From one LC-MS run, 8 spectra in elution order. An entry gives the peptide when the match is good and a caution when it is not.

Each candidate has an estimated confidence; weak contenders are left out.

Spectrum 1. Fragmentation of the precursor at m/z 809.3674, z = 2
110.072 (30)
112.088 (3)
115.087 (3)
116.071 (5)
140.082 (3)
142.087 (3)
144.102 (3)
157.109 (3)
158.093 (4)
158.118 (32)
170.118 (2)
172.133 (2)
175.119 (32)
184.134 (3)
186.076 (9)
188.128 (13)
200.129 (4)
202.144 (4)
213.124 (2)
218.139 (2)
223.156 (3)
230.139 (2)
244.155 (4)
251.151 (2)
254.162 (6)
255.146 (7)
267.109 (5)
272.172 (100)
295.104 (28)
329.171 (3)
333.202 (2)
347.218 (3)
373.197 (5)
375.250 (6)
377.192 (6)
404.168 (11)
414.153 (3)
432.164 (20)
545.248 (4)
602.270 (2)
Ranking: no peptide assigned

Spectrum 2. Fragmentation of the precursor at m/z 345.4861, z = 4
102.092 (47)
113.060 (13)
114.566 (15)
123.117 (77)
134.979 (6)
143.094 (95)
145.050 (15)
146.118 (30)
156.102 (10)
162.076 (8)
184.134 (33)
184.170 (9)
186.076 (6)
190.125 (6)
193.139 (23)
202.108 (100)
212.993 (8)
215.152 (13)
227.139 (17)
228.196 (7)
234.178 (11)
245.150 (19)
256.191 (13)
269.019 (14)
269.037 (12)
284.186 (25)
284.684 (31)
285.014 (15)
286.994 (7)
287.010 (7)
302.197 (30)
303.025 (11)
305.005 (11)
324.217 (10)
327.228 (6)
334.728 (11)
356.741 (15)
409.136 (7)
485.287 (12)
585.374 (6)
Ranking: unidentified

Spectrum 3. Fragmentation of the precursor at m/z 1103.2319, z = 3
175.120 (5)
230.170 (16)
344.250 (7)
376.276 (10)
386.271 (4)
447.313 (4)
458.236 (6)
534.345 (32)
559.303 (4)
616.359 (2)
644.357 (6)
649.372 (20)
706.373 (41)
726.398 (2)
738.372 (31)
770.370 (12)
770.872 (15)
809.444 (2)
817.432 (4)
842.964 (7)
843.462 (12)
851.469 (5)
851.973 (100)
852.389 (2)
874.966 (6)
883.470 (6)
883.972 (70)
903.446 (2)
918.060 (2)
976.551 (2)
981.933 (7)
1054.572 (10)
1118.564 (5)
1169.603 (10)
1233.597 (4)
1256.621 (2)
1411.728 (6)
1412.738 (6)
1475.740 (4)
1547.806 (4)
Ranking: no reliable match

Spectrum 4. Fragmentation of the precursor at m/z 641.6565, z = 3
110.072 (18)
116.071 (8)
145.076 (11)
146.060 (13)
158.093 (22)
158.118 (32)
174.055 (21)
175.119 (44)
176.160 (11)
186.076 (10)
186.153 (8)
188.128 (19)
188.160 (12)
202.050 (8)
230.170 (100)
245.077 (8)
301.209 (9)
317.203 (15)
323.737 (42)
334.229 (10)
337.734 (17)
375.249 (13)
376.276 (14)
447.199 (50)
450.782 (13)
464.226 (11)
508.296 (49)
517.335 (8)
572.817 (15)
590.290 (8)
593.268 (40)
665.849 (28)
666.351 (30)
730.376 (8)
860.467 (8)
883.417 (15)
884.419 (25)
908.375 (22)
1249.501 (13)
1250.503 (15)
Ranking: no reliable match

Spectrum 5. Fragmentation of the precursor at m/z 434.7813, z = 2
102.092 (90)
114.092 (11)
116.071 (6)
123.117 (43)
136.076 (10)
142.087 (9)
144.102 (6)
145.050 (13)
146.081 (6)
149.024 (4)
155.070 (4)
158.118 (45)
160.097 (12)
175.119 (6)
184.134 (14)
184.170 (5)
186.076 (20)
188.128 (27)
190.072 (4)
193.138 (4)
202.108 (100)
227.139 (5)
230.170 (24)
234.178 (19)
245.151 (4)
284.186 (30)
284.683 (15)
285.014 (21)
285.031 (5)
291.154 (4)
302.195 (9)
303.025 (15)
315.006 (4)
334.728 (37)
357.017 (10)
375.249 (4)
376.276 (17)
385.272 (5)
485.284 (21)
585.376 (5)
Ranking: not identified

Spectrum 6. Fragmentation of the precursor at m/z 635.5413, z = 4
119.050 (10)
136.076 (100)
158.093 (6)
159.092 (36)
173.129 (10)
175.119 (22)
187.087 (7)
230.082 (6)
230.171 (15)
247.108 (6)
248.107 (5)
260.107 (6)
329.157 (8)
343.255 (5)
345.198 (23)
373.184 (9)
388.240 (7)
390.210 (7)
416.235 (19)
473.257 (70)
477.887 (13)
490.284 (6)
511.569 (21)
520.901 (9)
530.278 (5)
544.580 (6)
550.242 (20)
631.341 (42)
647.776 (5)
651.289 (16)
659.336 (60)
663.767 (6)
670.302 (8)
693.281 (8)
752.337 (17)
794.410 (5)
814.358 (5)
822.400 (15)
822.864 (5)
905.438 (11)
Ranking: not identified

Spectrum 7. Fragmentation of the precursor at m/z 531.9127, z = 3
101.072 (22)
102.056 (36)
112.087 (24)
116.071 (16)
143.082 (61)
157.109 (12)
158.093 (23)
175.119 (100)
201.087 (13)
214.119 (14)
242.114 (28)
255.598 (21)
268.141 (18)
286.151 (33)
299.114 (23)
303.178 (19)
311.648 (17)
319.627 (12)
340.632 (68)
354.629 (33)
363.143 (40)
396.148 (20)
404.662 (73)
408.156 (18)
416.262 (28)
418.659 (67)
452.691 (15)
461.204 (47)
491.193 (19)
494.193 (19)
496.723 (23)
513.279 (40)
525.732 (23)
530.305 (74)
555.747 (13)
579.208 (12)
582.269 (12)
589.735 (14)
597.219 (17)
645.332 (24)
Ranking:
  [+42.0106]-M[+15.9949]GNSSATEDGGLLAGR (40%)
Fragment ions:
101.072 (22) = unassigned
102.056 (36) = immonium E
112.087 (24) = immonium R-NH3
116.071 (16) = unassigned
143.082 (61) = unassigned
157.109 (12) = y1-H2O+
158.093 (23) = y1-NH3+
175.119 (100) = y1+
201.087 (13) = unassigned
214.119 (14) = unassigned
242.114 (28) = unassigned
255.598 (21) = unassigned
268.141 (18) = unassigned
286.151 (33) = y3-NH3+
299.114 (23) = unassigned
303.178 (19) = y3+
311.648 (17) = unassigned
319.627 (12) = unassigned
340.632 (68) = unassigned
354.629 (33) = unassigned
363.143 (40) = unassigned
396.148 (20) = unassigned
404.662 (73) = unassigned
408.156 (18) = unassigned
416.262 (28) = y4+
418.659 (67) = unassigned
452.691 (15) = unassigned
461.204 (47) = unassigned
491.193 (19) = unassigned
494.193 (19) = unassigned
496.723 (23) = unassigned
513.279 (40) = unassigned
525.732 (23) = unassigned
530.305 (74) = unassigned
555.747 (13) = unassigned
579.208 (12) = unassigned
582.269 (12) = unassigned
589.735 (14) = unassigned
597.219 (17) = unassigned
645.332 (24) = unassigned

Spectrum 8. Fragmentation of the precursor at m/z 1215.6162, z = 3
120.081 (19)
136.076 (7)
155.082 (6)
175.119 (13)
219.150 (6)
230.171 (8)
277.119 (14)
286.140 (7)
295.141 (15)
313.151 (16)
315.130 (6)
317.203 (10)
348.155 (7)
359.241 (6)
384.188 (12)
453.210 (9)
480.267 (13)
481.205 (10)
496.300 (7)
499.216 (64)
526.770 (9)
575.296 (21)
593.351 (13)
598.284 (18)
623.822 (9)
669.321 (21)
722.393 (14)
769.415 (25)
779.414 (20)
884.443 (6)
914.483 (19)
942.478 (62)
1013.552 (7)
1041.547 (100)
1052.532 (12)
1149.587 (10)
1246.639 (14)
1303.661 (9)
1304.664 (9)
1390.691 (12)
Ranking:
  [+229.1629]-SYIEGYVPSQADVAVFEAVSGPPPADLC[+57.0215]HALR (99%)
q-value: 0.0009
Protein match: Elongation factor 1-beta (Eef1b, O70251)
Fragment ions:
120.081 (19) = immonium F
136.076 (7) = immonium Y
155.082 (6) = int GP
175.119 (13) = y1+
219.150 (6) = unassigned
230.171 (8) = intact tag
277.119 (14) = int FE
286.140 (7) = int ADV
295.141 (15) = int PSQ-H2O
313.151 (16) = int PSQ
315.130 (6) = int QAD
317.203 (10) = b1+
348.155 (7) = int FEA
359.241 (6) = y3+
384.188 (12) = int PSQA
453.210 (9) = unassigned
480.267 (13) = b2+
481.205 (10) = unassigned
496.300 (7) = y4+
499.216 (64) = int PSQAD
526.770 (9) = y9++
575.296 (21) = y10++
593.351 (13) = b3+
598.284 (18) = int PSQADV
623.822 (9) = y11++
669.321 (21) = unassigned
722.393 (14) = b4+
769.415 (25) = y6+
779.414 (20) = b5+
884.443 (6) = y7+
914.483 (19) = a6+
942.478 (62) = b6+
1013.552 (7) = a7+
1041.547 (100) = b7+
1052.532 (12) = y9+
1149.587 (10) = y10+
1246.639 (14) = y11+
1303.661 (9) = y12+
1304.664 (9) = y12+ M+1
1390.691 (12) = y13+

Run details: The specimen is from Mus musculus. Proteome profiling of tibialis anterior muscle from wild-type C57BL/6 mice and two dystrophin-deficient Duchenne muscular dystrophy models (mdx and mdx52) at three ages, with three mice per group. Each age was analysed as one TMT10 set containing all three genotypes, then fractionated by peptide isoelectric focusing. Sample details: strain: C57BL/6 background; material: tibialis anterior muscle; health: mixed: healthy and Duchenne muscular dystrophy models; multiplexed genotypes: wild type, mdx, mdx52 (3 mice each); fraction: IEF fraction 32. Digestion of the proteins employed trypsin. The mass spectrometer used was Q Exactive, with HCD as the fragmentation method.